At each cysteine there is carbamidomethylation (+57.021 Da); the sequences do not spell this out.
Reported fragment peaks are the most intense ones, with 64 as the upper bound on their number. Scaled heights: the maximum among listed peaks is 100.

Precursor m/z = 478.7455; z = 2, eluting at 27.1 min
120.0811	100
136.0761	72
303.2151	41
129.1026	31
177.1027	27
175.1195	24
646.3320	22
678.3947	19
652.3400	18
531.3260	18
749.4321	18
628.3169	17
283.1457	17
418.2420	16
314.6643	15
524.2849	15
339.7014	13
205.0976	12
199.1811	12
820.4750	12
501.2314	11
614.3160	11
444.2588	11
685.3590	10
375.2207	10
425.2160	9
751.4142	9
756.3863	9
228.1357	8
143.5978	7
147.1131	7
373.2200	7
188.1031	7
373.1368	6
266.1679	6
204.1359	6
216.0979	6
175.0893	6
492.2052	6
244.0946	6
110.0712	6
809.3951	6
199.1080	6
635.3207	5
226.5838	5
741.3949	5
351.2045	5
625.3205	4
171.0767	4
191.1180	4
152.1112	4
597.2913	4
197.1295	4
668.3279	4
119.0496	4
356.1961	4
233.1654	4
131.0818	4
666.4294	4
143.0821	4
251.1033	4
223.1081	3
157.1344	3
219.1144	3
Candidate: NTLNYFGK
Match confidence: tentative, 60%
Also possible: something unlisted (tentative, 40%)
Peaks accounted for:
mz,ion
120.0811,immonium F
129.1026,y1-H2O
136.0761,immonium Y
147.1131,y1
188.1031,a2
204.1359,y2
216.0979,b2
314.6643,y5(2+)
351.2045,y3
425.2160,b4-H2O
628.3169,y5
741.3949,y6

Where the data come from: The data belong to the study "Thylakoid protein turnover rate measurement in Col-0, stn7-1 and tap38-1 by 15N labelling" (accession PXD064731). Material from Arabidopsis thaliana was analysed. Conditions of this sample: strain: Col-0; genotype: wild type; treatment: 15N metabolic labelling. The sample was digested using trypsin. Precursors were fragmented using HCD; instrument: Orbitrap Exploris 240.